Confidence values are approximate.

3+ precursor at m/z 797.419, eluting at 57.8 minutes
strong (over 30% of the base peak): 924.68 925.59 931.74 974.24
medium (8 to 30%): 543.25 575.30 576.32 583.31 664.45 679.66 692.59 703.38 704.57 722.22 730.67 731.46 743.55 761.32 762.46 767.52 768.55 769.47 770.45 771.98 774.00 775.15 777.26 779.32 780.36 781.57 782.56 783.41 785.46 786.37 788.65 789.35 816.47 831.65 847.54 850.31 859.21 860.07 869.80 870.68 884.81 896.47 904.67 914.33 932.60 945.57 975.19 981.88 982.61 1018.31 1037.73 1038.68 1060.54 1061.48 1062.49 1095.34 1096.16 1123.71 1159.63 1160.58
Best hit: SLDKVMETQAQVDELKGIMVR, 0.99
Theoretical neutral mass: 2389.2345 Da; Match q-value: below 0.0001; Precursor neutral mass: 2389.235 Da
Assignments: 543.25 is b5, 575.30 is y5, 576.32 is y5 iso1, 703.38 is y6, 704.57 is y6 iso1, 816.47 is y7, 859.21 is y15++, 924.68 is y16++, 945.57 is y8, 974.24 is y17++, 1060.54 is y9, 1061.48 is y9 iso1, 1159.63 is y10

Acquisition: Derived from Mus musculus. Sample details: material: pulmonary artery smooth muscle cells; treatment: hypoxia. Digestion of the proteins employed trypsin. Data were collected on Orbitrap Fusion ETD. Low-resolution MS/MS; allow 0.5 m/z on fragment masses.